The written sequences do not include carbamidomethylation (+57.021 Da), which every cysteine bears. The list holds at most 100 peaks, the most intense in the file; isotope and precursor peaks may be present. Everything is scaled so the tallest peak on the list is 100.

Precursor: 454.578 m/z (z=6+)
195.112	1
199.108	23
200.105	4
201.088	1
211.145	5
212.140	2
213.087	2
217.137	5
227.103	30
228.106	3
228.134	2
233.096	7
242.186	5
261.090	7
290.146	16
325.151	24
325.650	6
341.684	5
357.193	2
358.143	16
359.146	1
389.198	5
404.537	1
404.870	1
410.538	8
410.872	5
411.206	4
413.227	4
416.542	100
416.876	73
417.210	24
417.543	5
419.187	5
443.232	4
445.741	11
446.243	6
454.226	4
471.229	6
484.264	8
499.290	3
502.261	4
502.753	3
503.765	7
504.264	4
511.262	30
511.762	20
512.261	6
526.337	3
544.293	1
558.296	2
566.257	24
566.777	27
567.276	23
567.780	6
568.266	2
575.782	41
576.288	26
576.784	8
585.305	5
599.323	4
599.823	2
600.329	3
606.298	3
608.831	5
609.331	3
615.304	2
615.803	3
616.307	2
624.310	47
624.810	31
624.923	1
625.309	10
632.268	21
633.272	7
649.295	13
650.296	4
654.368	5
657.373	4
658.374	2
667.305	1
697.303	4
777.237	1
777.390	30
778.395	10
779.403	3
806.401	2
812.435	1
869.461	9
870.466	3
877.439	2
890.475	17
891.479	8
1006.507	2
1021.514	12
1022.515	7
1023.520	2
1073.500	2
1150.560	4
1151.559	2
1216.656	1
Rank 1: LGKVQMLAQAAEEHPLHGGTGIAHTR (90%)
Modified residues: none | Share of listed intensity explained: 7% | Cleavages seen: 11 of 25 | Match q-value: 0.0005 | Neutral mass: 2721.424 Da | Residues the ladder does not order: L1-Q5, L7-Q9, E12-H14, P15-L16, G19-T20, G21-I22, H24-R26
Marked peaks:
413.227: y3
484.264: y4
503.765: y10++
504.264: y10++ isotope
526.337: b5
585.305: y17+++
608.831: y12++
609.331: y12++ isotope
654.368: y6
657.373: b6
658.374: b6 isotope
806.401: y15++
812.435: y8
869.461: y9
870.466: y9 isotope
877.439: y17++
1006.507: y10
1216.656: y12

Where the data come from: Peptides were generated by digestion with trypsin. Instrument used: Q Exactive. Fragmentation used: HCD.